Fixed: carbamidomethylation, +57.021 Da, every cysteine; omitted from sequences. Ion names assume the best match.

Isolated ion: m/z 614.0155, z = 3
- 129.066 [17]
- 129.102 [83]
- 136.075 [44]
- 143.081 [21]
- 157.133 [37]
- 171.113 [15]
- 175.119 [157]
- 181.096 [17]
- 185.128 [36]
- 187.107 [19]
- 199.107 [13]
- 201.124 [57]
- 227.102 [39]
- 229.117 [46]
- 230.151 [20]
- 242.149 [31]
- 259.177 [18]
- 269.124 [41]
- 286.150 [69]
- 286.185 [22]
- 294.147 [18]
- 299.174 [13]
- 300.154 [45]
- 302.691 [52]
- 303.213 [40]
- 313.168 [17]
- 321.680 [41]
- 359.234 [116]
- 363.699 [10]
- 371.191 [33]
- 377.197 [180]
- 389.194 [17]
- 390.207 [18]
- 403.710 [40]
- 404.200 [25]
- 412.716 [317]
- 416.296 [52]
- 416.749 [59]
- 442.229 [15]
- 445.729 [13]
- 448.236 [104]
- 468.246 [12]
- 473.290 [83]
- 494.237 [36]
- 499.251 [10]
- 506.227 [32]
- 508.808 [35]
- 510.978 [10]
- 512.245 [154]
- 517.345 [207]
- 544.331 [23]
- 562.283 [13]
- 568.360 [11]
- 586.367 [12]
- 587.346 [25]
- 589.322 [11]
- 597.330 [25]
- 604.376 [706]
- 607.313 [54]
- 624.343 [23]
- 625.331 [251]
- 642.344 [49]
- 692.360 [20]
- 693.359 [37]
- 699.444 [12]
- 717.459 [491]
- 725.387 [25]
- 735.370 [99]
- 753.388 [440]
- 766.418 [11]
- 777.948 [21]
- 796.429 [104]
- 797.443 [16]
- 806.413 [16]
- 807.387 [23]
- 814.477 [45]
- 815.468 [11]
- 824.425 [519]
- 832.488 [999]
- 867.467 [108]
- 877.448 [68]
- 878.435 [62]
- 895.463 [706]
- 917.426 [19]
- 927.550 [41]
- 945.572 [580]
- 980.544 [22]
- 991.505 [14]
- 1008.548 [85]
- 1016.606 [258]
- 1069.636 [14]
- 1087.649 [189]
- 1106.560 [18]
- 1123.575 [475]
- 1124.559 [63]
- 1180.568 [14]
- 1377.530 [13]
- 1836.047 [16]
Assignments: 832.488 -> y7 | 604.376 -> y5 | 895.463 -> b8 | 945.572 -> y8 | 824.425 -> b7 | 717.459 -> y6 | 1123.575 -> b10 | 753.388 -> b6 | 412.716 -> b7(2+) | 1016.606 -> y9 | 625.331 -> b5 | 517.345 -> y4 | 1087.649 -> y10 | 377.197 -> b6(2+) | 175.119 -> y1 | 512.245 -> b4 | 359.234 -> y6(2+) | 867.467 -> a8 | 448.236 -> b8(2+) | 796.429 -> a7 | 735.370 -> b6-H2O | 1008.548 -> b9 | 473.290 -> y8(2+) | 286.150 -> b2 | 877.448 -> b8-H2O | 878.435 -> b8-NH3 | 416.749 -> y7(2+) | 201.124 -> internal LS | 607.313 -> b5-H2O | 302.691 -> y5(2+) | 416.296 -> y3 | 229.117 -> internal LD | 300.154 -> internal ALD | 814.477 -> y7-H2O | 269.124 -> b2-NH3 | 927.550 -> y8-H2O | 303.213 -> y2 | 403.710 -> b7-H2O(2+) | 227.102 -> internal PE | 157.133 -> internal AL-CO | 185.128 -> internal AL | 494.237 -> b4-H2O | 508.808 -> y9(2+) | 371.191 -> internal ELQ | 242.149 -> internal LQ | 404.200 -> b7-NH3(2+) | 587.346 -> y5-NH3 | 597.330 -> a5 | 544.331 -> y10(2+) | 286.185 -> y2-NH3 | 143.081 -> internal AA | 777.948 -> y14(2+) | 1106.560 -> b10-NH3 | 259.177 -> y4(2+) | 313.168 -> b5(2+) | 806.413 -> b7-H2O | 442.229 -> internal ELQA | 1069.636 -> y10-H2O | 199.107 -> internal PE-CO | 562.283 -> b10(2+) | 699.444 -> y6-H2O | 468.246 -> internal PELQ | 586.367 -> y5-H2O | 815.468 -> y7-NH3
ID: ERPELQAALDLSTIKR
Probability correct: 0.99
Mods: none
Monoisotopic mass: 1839.0214 Da
Share of listed intensity explained: 92%
Protein's organism: Sordaria macrospora
Precursor neutral mass: 1839.025 Da

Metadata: Sample source (organism): Sordaria macrospora. Proteins were subjected to digestion with trypsin.